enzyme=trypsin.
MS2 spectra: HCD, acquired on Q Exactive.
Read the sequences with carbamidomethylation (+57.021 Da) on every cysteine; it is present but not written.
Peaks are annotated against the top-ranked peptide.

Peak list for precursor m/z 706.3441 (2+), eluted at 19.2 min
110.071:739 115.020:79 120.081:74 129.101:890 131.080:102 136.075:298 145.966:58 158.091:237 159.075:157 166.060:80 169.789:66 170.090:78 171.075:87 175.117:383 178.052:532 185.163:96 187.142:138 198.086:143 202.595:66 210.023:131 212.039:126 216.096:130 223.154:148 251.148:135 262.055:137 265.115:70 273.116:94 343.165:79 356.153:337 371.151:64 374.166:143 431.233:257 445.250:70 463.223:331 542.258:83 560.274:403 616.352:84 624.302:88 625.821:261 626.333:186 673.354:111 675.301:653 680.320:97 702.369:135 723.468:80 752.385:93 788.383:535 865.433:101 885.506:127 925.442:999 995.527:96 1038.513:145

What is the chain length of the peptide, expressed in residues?
The peptide is 13 residues long.

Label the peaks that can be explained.
imm. H 110.071, a2 131.080, y1-NH3 158.091, b2 159.075, y1 175.117, int. NT-H2O 198.086, int. NT 216.096, int. LH-CO 223.154, int. LH 251.148, b3 273.116, b4-H2O 356.153, b4 374.166, y4 431.233, y8++ 463.223, y5-H2O 542.258, y5 560.274, b6 624.302, y6 675.301, y7 788.383, y8 925.442

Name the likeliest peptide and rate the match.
{"SANTLHLDEANAR": "99%"}

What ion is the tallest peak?
The m/z 925.442 peak is y8, meaning the last 8 residues (HLDEANAR), charge 1+.

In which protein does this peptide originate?
DNA topoisomerase 1 (topA, Q9X909), residues 258 to 270.